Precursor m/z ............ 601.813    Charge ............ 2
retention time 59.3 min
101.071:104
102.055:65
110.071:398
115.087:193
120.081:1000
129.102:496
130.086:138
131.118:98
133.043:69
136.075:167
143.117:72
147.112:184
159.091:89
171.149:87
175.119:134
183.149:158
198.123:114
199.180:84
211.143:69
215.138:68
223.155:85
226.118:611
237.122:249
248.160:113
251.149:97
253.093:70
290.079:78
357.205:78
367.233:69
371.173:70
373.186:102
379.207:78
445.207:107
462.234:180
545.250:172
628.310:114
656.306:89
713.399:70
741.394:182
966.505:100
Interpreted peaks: 101.071 immonium Q, 102.055 immonium E, 120.081 immonium F, 133.043 immonium C(cam), 237.122 y2, 371.173 C(+57.02)PI internal, 373.186 PQF internal, 445.207 y4-NH3, 462.234 y4, 628.310 b5, 713.399 a6, 741.394 b6, 966.505 b8
Peptide candidates:
1. IKEC(+57.02)PIPQFA (prob. 0.55)
Measured neutral mass: 1201.611 Da

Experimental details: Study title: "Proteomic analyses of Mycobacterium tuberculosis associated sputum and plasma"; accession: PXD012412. The study's record names Mycobacterium tuberculosis and Homo sapiens. Proteins digested by filter-aided sample preparation (FASP) with trypsin; shotgun LC-MS/MS on an Ultimate 3000 nano-LC coupled to a Q Exactive mass spectrometer, data-dependent acquisition. Recorded for this sample: extract: FASP tryptic digest. Enzyme: trypsin. Fragment spectra were generated by HCD and measured on Q Exactive.